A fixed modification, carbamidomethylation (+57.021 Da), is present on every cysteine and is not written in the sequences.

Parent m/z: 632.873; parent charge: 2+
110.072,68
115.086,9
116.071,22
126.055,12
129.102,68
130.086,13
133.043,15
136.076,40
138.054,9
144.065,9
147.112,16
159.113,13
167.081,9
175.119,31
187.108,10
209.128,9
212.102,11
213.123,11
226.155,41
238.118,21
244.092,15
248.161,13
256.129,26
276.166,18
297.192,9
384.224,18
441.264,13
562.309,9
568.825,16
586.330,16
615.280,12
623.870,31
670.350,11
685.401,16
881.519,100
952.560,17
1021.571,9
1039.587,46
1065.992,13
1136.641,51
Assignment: KPSAPVVSGPAVR
Posterior probability: 0.99
Modifications: none
Elemental formula: C56H97N17O16
Explained intensity: 54%
Measured neutral mass: 1263.731 Da
Order not fixed by the main ion series: P5-V6, S8-V12
What each peak is: VS-CO internal (159.113); y1+ (175.119); VS internal (187.108); b2-NH3+ (209.128); b2+ (226.155); PSA-H2O internal (238.118); PSA internal (256.129); b4+ (384.224); y9++ (441.264); y12++ (568.825); y6+ (586.330); parent-H2O++ (623.870); y7+ (685.401); y9+ (881.519); y10+ (952.560); y11-H2O+ (1021.571); y11+ (1039.587); y12+ (1136.641)

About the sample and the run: Species of origin: Homo sapiens. The sample: material: urine; clinical group: healthy; extract: protein fraction (ultrafiltration retentate, digested); fraction: fraction 6; method: LC-MS/MS, Q Exactive. Acquired with HCD fragmentation.